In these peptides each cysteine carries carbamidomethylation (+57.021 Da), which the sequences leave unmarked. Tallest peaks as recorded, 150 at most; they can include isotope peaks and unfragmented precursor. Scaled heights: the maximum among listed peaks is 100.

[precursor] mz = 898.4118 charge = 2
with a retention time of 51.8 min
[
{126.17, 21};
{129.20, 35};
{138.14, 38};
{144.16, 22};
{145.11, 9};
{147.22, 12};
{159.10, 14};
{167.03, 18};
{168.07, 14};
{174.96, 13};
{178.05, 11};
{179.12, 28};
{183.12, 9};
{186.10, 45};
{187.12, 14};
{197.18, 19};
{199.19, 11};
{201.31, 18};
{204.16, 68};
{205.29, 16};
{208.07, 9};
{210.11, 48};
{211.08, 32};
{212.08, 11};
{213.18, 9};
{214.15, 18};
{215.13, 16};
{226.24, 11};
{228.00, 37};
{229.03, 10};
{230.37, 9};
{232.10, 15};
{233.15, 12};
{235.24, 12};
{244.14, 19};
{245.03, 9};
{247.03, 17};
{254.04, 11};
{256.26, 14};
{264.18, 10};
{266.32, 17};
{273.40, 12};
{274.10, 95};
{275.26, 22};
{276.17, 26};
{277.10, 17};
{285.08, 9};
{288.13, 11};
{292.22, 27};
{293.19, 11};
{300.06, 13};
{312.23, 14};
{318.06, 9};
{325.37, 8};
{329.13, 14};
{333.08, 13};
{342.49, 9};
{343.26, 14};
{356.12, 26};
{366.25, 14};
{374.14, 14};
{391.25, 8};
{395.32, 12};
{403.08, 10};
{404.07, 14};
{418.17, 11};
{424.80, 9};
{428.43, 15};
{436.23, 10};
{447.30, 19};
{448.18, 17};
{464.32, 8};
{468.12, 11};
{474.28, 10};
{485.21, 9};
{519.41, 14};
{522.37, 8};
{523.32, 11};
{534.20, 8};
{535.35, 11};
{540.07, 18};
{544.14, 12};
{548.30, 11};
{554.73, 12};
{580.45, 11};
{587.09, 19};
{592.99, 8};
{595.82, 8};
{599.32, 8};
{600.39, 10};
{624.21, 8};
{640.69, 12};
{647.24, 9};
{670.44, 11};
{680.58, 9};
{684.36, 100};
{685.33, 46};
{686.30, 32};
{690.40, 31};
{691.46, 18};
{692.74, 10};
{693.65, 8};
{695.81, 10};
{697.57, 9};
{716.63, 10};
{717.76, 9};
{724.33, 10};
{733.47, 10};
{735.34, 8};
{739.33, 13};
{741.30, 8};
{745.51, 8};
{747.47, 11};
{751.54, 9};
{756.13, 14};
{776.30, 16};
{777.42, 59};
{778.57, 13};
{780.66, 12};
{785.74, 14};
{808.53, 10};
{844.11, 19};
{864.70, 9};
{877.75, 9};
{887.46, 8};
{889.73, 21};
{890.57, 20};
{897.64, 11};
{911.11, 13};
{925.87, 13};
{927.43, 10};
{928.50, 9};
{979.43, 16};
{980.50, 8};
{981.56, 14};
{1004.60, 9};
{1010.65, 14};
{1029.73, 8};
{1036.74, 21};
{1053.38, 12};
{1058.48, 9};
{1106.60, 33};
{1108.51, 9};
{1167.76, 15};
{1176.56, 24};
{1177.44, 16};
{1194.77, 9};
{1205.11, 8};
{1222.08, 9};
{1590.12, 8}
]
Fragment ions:
y1+ +K	147.22
y2+ +G	204.16
y4+ +NE	447.30
y7+ +GIC	777.42
y10+ +DTI	1106.60
b2+ +LC	274.10
b6+	690.40
y1-H2O+	129.20
y2-H2O+	186.10
b2-H2O+	256.26
b3-H2O+	343.26
parent-H2O++	889.73
b6+ iso1	691.46
y7+ iso1	778.57
Top hit: LCSTLDDTIGICNEGK
Confidence in the match: 99%
PTMs: only the fixed ones; Monoisotopic mass: 1794.8128 Da; Error: -2.1 ppm; Intensity explained: 20%; Protein's organism: Homo sapiens; Precursor neutral mass: 1794.809 Da

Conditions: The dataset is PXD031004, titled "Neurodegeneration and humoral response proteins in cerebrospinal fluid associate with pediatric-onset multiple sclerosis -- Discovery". The sample derives from Homo sapiens. Sample conditions: material: cerebrospinal fluid; time: first demyelinating attack. Peptides were produced with trypsin as the protease. Acquisition instrument: Orbitrap Fusion. Expect fragment mass errors of up to 0.5 m/z.